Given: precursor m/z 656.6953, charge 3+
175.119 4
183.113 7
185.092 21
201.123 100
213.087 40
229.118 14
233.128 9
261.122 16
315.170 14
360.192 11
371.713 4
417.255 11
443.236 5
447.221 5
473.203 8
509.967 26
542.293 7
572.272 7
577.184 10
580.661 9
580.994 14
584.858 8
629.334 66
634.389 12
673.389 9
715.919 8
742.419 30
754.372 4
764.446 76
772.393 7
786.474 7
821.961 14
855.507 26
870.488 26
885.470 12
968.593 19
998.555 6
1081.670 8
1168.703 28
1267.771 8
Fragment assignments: y1 = 175.119 | internal PD-CO = 185.092 | a2 = 201.123 | internal PD = 213.087 | b2 = 229.118 | internal PY-CO = 233.128 | internal PY = 261.122 | y5^2+ = 315.170 | internal PYV = 360.192 | y6^2+ = 371.713 | y3 = 417.255 | internal PYVS = 447.221 | internal PDPY = 473.203 | internal PDPYV = 572.272 | y15^3+ = 580.661 | y15^3+ 13C = 580.994 | y10^2+ = 584.858 | y5 = 629.334 | y11^2+ = 634.389 | internal PYVSLL = 673.389 | y12^2+ = 715.919 | y6 = 742.419 | y13^2+ = 764.446 | y14^2+ = 821.961 | y7 = 855.507 | y15^2+ = 870.488 | y8 = 968.593 | y9 = 1081.670 | y10 = 1168.703 | y11 = 1267.771
Proposed sequence: DLPDPYVSLLLLPDKNR (confident)
Modifications: none; Monoisotopic mass: 1967.0728 Da; Explained intensity: 87%; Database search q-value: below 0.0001; Protein match: Extended synaptotagmin-1 (Esyt1, A0A8C2MCB3); Location: 992-1008; Species: Cricetulus griseus; Precursor neutral mass: 1967.064 Da; Order taken from the database: D1-L2, P13-D14, K15-N16

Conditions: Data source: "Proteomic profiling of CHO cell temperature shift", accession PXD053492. The sample comes from Cricetulus griseus. Digested with trypsin. The mass spectrometer used was Orbitrap Eclipse, with HCD as the fragmentation method.